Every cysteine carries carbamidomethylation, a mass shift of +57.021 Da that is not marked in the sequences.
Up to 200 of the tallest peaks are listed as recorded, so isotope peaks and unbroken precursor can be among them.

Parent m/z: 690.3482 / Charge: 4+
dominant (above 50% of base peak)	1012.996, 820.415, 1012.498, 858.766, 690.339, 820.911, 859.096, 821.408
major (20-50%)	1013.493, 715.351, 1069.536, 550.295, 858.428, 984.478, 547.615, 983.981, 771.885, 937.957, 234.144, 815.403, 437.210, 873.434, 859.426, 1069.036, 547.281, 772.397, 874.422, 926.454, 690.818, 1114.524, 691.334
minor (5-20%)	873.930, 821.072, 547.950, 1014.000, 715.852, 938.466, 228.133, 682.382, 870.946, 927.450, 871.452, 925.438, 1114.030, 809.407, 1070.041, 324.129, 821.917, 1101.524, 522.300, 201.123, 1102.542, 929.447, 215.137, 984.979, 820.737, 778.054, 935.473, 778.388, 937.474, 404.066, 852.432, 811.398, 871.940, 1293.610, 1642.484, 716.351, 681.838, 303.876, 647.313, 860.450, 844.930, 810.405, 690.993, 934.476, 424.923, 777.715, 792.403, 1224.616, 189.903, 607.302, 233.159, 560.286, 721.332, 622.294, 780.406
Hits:
1) GQLEGHLGPETPLAMDRFPYMALSK: confident, 99%
Modified residues: none | Molecular formula: C123H192N32O36S2 | Precursor error: +0.7 ppm | Bond coverage: 13 of 24
Peak labels:
234.144	y2
809.407	y7
715.351	y12 2+
771.885	y13 2+
820.415	y14 2+
547.281	y14 3+
870.946	y15 2+
935.473	y16 2+
983.981	y17 2+
1012.498	y18 2+
1069.036	y19 2+
777.715	y21 3+
820.737	y22 3+
858.428	y23 3+
622.294	b6
792.403	b8
560.286	b11 2+
201.123	y4-NH3 2+
811.398	y14-H2O 2+
926.454	y16-H2O 2+
1101.524	b11-H2O
324.129	int(EGH)
437.210	int(LEGH)
547.615	y14 3+ M+1
547.950	y14 3+ M+2
715.852	y12 2+ M+1
716.351	y12 2+ M+2
778.054	y21 3+ M+1
778.388	y21 3+ M+2
810.405	y7 M+1
820.911	y14 2+ M+1
821.072	y22 3+ M+1
821.408	y22 3+ M+2
858.766	y23 3+ M+1
859.096	y23 3+ M+2
859.426	y23 3+ M+3
871.452	y15 2+ M+1
984.478	y17 2+ M+1
984.979	y17 2+ M+2
1012.996	y18 2+ M+1
1013.493	y18 2+ M+2
1014.000	y18 2+ M+3
1069.536	y19 2+ M+1
1070.041	y19 2+ M+2

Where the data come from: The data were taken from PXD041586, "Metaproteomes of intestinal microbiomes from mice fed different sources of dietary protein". Experimental condition: strain: C57BL/6J; material: feces; treatment: 20% casein protein diet. The digest was prepared with trypsin. Measured on Q Exactive HF (HCD).